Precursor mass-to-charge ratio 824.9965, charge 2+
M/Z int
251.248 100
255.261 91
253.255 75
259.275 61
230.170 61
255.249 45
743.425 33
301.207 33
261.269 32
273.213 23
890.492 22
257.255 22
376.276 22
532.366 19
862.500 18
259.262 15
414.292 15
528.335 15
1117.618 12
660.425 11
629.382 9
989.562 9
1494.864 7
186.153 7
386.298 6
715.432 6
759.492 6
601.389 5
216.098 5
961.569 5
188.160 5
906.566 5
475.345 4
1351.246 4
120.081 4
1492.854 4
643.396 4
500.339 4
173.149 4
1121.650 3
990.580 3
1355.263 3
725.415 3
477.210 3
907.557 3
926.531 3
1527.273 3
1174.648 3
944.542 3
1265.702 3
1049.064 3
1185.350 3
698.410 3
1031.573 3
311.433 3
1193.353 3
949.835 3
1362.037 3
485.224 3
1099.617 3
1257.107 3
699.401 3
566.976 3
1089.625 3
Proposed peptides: {"[+229.1629]-ALNTNFVQGVK[+229.1629]": "99%"}
Modified residues: a TMT 6/10/11-plex tag on the N-terminus and a TMT 6/10/11-plex tag on K11; Formula: C69[13C]8H127N17[15N]2O20; Error: +4.3 ppm; Bond coverage: 10 of 10; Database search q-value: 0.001
Ions assigned: 230.170 -> cleaved tag | 743.425 -> b5 | 301.207 -> b1 | 273.213 -> a1 | 890.492 -> b6 | 376.276 -> y1 | 532.366 -> y3 | 862.500 -> a6 | 414.292 -> b2 | 528.335 -> b3 | 1117.618 -> b8 | 660.425 -> y4 | 629.382 -> b4 | 989.562 -> b7 | 386.298 -> a2 | 715.432 -> a5 | 759.492 -> y5 | 601.389 -> a4 | 961.569 -> a7 | 906.566 -> y6 | 475.345 -> y2 | 120.081 -> immonium F | 643.396 -> y4-NH3 | 500.339 -> a3 | 1121.650 -> y8 | 725.415 -> b5-H2O | 477.210 -> internal NTNF | 1174.648 -> b9 | 1099.617 -> b8-H2O | 1089.625 -> a8

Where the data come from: Material from Mytilus galloprovincialis was analysed. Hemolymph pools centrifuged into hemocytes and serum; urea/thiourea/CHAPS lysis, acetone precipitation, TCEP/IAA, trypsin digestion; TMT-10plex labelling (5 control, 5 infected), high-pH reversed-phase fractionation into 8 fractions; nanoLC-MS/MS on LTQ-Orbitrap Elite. The sample: run type: fraction series; material: hemocytes; tmt mix: 5 control and 5 Vibrio splendidus infected pools; fraction: high pH fraction 7. The proteins were cleaved with trypsin. The instrument used was LTQ Orbitrap Elite.